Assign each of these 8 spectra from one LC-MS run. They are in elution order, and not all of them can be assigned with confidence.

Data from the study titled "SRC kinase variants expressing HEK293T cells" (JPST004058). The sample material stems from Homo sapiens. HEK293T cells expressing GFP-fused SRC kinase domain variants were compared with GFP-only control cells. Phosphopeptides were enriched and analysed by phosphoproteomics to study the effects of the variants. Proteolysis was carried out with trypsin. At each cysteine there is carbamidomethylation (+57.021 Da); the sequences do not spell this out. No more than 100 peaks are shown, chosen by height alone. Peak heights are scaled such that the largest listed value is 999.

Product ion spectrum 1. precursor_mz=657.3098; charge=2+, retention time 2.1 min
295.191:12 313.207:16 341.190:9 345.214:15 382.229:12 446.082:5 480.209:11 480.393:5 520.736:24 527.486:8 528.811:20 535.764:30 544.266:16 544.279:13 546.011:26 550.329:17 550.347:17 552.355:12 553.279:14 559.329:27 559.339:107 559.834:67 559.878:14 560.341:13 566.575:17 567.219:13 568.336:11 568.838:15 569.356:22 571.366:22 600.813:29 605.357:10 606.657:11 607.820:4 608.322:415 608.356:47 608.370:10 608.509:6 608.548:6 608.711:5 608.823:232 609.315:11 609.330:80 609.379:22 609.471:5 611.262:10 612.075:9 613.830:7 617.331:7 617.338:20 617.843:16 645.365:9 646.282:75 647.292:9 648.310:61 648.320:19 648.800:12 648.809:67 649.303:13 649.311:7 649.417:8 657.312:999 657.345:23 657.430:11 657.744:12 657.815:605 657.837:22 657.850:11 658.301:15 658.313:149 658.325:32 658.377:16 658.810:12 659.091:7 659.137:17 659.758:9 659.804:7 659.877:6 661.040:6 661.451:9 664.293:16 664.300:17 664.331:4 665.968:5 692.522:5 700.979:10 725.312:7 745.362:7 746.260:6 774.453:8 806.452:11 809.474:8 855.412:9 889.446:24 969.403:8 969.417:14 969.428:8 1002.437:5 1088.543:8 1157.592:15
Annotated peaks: 345.214 (y(3) +PTK); 313.207 (b(2) +RR); 480.209 (b(3) +S(+79.97)); 969.403 (b(7)); 552.355 (y(5)-H2O); 382.229 (b(3)-H3PO4); 646.282 (b(5)-H3PO4); 608.322 (parent-H3PO4 2+); 648.310 (parent-H2O 2+); 648.800 (parent-NH3 2+); 657.312 (parent 2+); 648.809 (parent-H2O 2+ isotope); 649.303 (parent-NH3 2+ isotope); 649.311 (parent-H2O 2+ 2nd isotope)
Best candidate: RRS(+79.97)PS(+79.97)PKPTK [55%]; RRS(+79.97)PSPKPT(+79.97)K [30%]
The doubt is over which residue is modified.
Protein match: RNA-binding protein with serine-rich domain 1 (RNPS1, Q15287)
Neutral mass: 1312.605 Da

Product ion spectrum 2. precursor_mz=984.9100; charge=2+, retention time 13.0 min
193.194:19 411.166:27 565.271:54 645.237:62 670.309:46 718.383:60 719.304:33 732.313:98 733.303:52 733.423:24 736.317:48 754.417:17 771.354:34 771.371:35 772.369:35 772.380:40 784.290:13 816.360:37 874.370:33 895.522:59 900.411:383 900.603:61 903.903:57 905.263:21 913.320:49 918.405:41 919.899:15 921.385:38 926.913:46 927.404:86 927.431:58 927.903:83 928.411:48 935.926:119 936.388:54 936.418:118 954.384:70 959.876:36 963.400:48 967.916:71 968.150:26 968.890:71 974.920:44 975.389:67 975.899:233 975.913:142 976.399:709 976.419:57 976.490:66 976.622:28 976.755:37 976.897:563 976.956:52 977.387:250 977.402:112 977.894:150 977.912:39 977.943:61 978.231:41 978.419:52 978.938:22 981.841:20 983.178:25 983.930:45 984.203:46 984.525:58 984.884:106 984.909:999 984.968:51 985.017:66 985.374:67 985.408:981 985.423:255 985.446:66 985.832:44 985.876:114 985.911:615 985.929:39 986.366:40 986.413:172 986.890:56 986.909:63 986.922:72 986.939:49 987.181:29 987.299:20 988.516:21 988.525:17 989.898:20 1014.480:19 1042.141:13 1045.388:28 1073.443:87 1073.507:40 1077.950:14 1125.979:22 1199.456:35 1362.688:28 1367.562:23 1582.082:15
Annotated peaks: 411.166 (y(3) +S(+79.97)PK); 732.313 (y(6) +PHS); 736.317 (b(14) 2+); 565.271 (b(6)-H3PO4); 645.237 (b(6)-H2O); 935.926 (parent-H3PO4 2+); 975.899 (parent-H2O 2+); 976.399 (parent-NH3 2+); 984.909 (parent 2+)
Best candidate: QPAS(+79.97)AQSTPSTTPHSS(+79.97)PK [25%]; QPASAQSTPSTT(+79.97)PHSS(+79.97)PK [25%]; another sequence or form [50%]
The doubt is over which residue is modified.
Neutral mass: 1967.805 Da

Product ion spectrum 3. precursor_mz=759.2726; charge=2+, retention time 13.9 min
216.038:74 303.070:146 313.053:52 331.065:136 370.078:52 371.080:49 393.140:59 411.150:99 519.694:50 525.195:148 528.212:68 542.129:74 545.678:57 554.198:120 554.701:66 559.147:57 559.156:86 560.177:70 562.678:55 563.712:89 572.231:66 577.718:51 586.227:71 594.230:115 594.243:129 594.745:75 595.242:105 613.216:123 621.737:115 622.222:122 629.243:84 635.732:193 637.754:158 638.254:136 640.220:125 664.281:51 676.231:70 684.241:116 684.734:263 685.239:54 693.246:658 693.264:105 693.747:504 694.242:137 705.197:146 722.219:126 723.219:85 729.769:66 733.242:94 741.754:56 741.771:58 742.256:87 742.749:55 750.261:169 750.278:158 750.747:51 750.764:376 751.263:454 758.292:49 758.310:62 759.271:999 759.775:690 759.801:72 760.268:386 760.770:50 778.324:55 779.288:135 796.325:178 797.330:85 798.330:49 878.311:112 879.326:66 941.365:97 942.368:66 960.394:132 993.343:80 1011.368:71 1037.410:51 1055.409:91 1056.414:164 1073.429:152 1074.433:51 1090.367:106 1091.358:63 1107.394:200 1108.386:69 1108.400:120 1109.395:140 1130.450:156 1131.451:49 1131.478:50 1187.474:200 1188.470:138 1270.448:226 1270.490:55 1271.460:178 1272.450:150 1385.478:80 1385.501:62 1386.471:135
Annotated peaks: 411.150 (y(3) +YDN); 525.195 (y(4) +N); 640.220 (y(5) +D); 796.325 (y(6) +R); 1073.429 (y(8) +NY); 1130.450 (y(9) +G); 1187.474 (y(10) +G); 594.243 (y(10) 2+); 637.754 (y(11) 2+ +S); 331.065 (b(2) +Y(+79.97)S); 559.156 (b(5) +GGN); 722.219 (b(6) +Y); 878.311 (b(7) +R); 993.343 (b(8) +D); 1107.394 (b(9) +N); 554.198 (b(9) 2+); 1270.448 (b(10) +Y); 635.732 (b(10) 2+); 1385.478 (b(11) +D); 693.246 (b(11) 2+); 393.140 (y(3)-H2O); 778.324 (y(6)-H2O); 779.288 (y(6)-NH3); 941.365 (y(7)-H2O); 1055.409 (y(8)-H2O); 1056.414 (y(8)-NH3); 528.212 (y(8)-H2O 2+); 629.243 (y(11)-NH3 2+); 313.053 (b(2)-H2O); 370.078 (b(3)-H2O); 542.129 (b(5)-NH3); 705.197 (b(6)-NH3); 1090.367 (b(9)-NH3); 545.678 (b(9)-NH3 2+); 684.241 (b(11)-H2O 2+); 684.734 (b(11)-NH3 2+); 216.038 (a(1)); 303.070 (a(2)); 750.261 (parent-H2O 2+); 750.764 (parent-NH3 2+); 759.271 (parent 2+); 554.701 (b(9) 2+ isotope); 594.745 (y(10) 2+ isotope); 595.242 (y(10) 2+ 2nd isotope); 638.254 (y(11) 2+ isotope); 685.239 (b(11)-NH3 2+ isotope); 693.747 (b(11) 2+ isotope); 694.242 (b(11) 2+ 2nd isotope); 723.219 (b(6) isotope); 751.263 (parent-NH3 2+ isotope); 759.775 (parent 2+ isotope); 797.330 (y(6) isotope); 798.330 (y(6) 2nd isotope); 942.368 (y(7)-H2O isotope); 1074.433 (y(8) isotope); 1108.400 (b(9) isotope); 1109.395 (b(9) 2nd isotope); 1131.451 (y(9) isotope); 1188.470 (y(10) isotope); 1271.460 (b(10) isotope); 1386.471 (b(11) isotope)
Best candidate: Y(+79.97)SGGNYRDNYDN [99%]
Modified residues: phosphorylation on Y1
Matched intensity: 75%
Protein match: RNA-binding protein 3 (RBM3, P98179)
Neutral mass: 1516.531 Da
Order taken from the database: none

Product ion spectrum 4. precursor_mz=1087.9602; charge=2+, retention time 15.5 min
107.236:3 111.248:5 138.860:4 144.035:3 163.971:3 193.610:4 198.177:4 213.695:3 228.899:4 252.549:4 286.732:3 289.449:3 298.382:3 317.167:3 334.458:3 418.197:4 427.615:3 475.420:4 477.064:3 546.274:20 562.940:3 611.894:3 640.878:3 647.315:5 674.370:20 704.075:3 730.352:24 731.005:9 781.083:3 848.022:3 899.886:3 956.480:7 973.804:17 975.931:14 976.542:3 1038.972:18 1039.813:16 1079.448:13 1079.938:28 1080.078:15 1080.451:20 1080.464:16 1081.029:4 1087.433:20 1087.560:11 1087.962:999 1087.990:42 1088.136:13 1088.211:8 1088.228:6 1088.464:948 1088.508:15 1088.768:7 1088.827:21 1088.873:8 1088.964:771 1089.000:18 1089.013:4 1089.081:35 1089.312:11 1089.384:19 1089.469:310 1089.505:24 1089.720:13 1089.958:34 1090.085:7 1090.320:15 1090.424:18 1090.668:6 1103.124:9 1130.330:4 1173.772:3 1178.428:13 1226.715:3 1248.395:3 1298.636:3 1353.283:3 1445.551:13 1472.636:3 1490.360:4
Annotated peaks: 418.197 (y(3) +NER); 546.274 (y(4) +Q); 730.352 (y(6) +PS); 1445.551 (b(12)); 1038.972 (parent-H3PO4 2+); 1079.448 (parent-NH3 2+); 1087.962 (parent 2+)
Best candidate: YSDEQLNSGRQS(+79.97)PSQNER [30%]; YS(+79.97)DEQLNSGRQSPSQNER [15%]; YSDEQLNS(+79.97)GRQSPSQNER [10%]; another sequence or form [45%]
The doubt is over which residue is modified.
Neutral mass: 2173.906 Da

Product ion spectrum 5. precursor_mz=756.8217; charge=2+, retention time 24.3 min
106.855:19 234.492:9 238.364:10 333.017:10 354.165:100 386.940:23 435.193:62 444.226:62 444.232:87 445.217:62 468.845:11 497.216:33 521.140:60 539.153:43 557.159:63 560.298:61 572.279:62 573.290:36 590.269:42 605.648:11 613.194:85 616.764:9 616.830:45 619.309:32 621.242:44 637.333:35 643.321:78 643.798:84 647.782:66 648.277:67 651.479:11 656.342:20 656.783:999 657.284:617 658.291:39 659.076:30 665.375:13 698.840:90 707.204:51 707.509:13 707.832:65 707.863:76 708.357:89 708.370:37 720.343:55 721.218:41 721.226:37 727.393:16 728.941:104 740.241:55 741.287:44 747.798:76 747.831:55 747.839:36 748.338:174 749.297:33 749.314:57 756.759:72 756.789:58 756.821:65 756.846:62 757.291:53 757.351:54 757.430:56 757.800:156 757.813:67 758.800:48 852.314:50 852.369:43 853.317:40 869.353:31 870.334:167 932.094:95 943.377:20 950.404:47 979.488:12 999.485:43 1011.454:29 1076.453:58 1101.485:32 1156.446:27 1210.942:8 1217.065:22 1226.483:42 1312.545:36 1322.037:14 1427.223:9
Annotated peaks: 444.226 (y(4)); 572.279 (y(5) +Q); 643.321 (y(6) +A); 1312.545 (y(11)); 656.783 (y(11) 2+); 870.334 (b(7)); 647.782 (y(11)-H2O 2+); 648.277 (y(11)-NH3 2+); 852.314 (b(7)-H2O); 707.832 (parent-H3PO4 2+); 747.831 (parent-H2O 2+); 756.821 (parent 2+); 741.287 (int(PDTY(+79.97)LA)); 657.284 (y(11) 2+ isotope); 853.317 (b(7)-H2O isotope)
Best candidate: EAPDTY(+79.97)LAQGPDR [80%]; another sequence or form [20%]
Neutral mass: 1511.629 Da

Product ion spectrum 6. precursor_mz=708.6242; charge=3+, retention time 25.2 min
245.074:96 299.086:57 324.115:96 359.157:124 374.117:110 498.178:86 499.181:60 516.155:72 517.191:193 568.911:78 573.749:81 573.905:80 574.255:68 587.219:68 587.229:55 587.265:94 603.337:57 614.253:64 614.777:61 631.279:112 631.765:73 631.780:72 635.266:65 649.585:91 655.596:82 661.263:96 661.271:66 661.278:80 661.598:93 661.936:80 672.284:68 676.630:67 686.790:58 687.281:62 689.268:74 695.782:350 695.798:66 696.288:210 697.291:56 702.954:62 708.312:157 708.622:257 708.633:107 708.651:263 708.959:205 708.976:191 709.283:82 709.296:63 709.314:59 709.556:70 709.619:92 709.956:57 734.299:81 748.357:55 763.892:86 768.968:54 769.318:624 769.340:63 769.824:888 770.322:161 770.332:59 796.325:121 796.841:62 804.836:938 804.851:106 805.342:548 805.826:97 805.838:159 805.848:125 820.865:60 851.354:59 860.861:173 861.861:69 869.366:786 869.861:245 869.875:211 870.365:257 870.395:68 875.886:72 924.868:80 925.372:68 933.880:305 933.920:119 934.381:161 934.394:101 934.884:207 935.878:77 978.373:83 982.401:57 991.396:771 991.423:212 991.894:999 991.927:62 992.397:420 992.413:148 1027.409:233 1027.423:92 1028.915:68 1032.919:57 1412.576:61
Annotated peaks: 573.749 (y(8) 2+); 695.782 (y(10) 2+ +ED); 769.318 (y(11) 2+ +F); 804.836 (y(12) 2+ +A); 869.366 (y(13) 2+ +E); 933.880 (y(14) 2+ +E); 991.396 (y(15) 2+ +D); 661.263 (y(15) 3+); 587.229 (b(6)); 734.299 (b(7) +F); 978.373 (b(9) +ED); 686.790 (y(10)-H2O 2+); 687.281 (y(10)-NH3 2+); 796.325 (y(12)-NH3 2+); 860.861 (y(13)-NH3 2+); 924.868 (y(14)-H2O 2+); 982.401 (y(15)-H2O 2+); 498.178 (b(5)-H2O); 702.954 (parent-NH3 3+); 708.622 (parent 3+); 245.074 (int(DE)); 374.117 (int(DEE)); 499.181 (b(5)-H2O isotope); 574.255 (y(8) 2+ isotope); 661.598 (y(15) 3+ isotope); 661.936 (y(15) 3+ 2nd isotope); 696.288 (y(10) 2+ isotope); 708.959 (parent 3+ isotope); 709.296 (parent 3+ 2nd isotope); 769.824 (y(11) 2+ isotope); 770.322 (y(11) 2+ 2nd isotope); 770.332 (y(11) 2+ 2nd isotope); 805.342 (y(12) 2+ isotope); 805.838 (y(12) 2+ 2nd isotope); 805.848 (y(12) 2+ 2nd isotope); 869.861 (y(13) 2+ isotope); 869.875 (y(13) 2+ isotope); 870.365 (y(13) 2+ 2nd isotope); 925.372 (y(14)-H2O 2+ isotope); 934.381 (y(14) 2+ isotope); 934.884 (y(14) 2+ 2nd isotope); 991.894 (y(15) 2+ isotope); 992.397 (y(15) 2+ 2nd isotope)
Best candidate: AADEEAFEDNSEEY(+79.97)IRR [99%]
Modified residues: phosphorylation on Y14
Matched intensity: 67%
Protein match: Exportin-2 (CSE1L, P55060)
Neutral mass: 2122.851 Da
Order taken from the database: E8-D9, N10-R17

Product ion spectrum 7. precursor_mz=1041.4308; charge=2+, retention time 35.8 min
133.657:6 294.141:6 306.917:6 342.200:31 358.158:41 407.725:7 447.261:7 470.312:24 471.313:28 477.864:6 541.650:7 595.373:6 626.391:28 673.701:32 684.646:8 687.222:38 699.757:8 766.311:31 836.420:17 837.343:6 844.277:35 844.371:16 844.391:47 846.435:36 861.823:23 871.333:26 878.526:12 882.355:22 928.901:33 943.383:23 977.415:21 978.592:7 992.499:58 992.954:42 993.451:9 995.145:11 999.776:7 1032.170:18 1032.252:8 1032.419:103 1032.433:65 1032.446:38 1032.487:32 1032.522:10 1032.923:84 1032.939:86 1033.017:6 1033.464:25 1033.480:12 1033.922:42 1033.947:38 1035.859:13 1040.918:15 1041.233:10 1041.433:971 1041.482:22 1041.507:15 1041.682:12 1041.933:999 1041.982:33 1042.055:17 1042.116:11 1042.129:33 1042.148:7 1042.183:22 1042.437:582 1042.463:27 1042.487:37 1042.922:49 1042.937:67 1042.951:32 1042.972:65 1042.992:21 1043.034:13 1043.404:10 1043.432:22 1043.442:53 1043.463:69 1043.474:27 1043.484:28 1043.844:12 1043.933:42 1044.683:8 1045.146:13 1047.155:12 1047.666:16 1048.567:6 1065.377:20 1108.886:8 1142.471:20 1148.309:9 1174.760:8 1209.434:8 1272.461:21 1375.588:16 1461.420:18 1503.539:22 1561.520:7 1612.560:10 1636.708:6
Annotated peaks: 1272.461 (y(9)); 1612.560 (y(11) +PY(+79.97)); 342.200 (b(3) +EVI); 1375.588 (b(10)); 861.823 (y(12)-H2O 2+); 1032.419 (parent-H2O 2+); 1041.433 (parent 2+)
Best candidate: EVIKPY(+79.97)DWTYTTDY(+79.97)K [40%]; EVIKPYDWTY(+79.97)TTDY(+79.97)K [25%]; EVIKPY(+79.97)DWTY(+79.97)TTDYK [20%]; another sequence or form [15%]
The doubt is over which residue is modified.
Protein match: TIP41-like protein (TIPRL, O75663)
Neutral mass: 2080.847 Da

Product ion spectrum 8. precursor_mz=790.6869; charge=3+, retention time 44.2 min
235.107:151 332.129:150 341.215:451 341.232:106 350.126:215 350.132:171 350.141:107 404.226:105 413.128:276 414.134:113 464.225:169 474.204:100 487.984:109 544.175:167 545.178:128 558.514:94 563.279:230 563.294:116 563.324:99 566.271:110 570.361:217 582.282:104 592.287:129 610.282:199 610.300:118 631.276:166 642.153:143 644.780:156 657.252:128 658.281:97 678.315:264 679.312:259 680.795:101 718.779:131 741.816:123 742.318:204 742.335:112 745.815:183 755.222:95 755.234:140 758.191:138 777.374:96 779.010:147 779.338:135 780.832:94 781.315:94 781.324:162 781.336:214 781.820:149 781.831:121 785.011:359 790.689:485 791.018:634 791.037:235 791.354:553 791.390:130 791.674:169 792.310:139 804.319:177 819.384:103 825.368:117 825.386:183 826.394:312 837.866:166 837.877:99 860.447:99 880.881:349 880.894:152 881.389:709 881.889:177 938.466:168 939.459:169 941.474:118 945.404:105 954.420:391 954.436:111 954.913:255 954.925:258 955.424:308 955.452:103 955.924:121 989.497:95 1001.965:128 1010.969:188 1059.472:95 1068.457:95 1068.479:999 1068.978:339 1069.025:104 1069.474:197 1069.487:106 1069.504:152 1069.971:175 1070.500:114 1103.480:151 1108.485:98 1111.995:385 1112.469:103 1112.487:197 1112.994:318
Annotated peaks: 341.215 (y(3) +PPK); 570.361 (y(5) +TK); 680.795 (y(11) 2+); 780.832 (y(13) 2+ +AE); 880.881 (y(15) 2+ +SL); 954.420 (y(16) 2+ +F); 1010.969 (y(17) 2+ +L); 1068.479 (y(18) 2+ +D); 1111.995 (y(19) 2+ +S); 235.107 (b(2) +FS); 350.132 (b(3) +D); 610.282 (b(5) +LF); 1112.469 (b(19) 2+); 945.404 (y(16)-H2O 2+); 1001.965 (y(17)-H2O 2+); 1059.472 (y(18)-H2O 2+); 332.129 (b(3)-H2O); 592.287 (b(5)-H2O); 1103.480 (b(19)-H2O 2+); 785.011 (parent-NH3 3+); 790.689 (parent 3+); 791.018 (parent 3+ isotope); 791.354 (parent 3+ 2nd isotope); 881.389 (y(15) 2+ isotope); 881.889 (y(15) 2+ 2nd isotope); 954.925 (y(16) 2+ isotope); 955.424 (y(16) 2+ 2nd isotope); 955.924 (y(16) 2+ 3rd isotope); 1068.978 (y(18) 2+ isotope); 1069.474 (y(18) 2+ 2nd isotope); 1069.487 (y(18) 2+ 2nd isotope); 1069.971 (y(18) 2+ 3rd isotope); 1112.487 (y(19) 2+ isotope); 1112.994 (y(19) 2+ 2nd isotope)
Best candidate: FSDLFSLAEEY(+79.97)EDSSTKPPK [99%]
Modified residues: phosphorylation on Y11
Matched intensity: 50%
Protein match: Integrator complex subunit 3 (INTS3, Q68E01)
Neutral mass: 2369.039 Da
Order taken from the database: S6-L7, A8-E9, E10-S15, T16-K17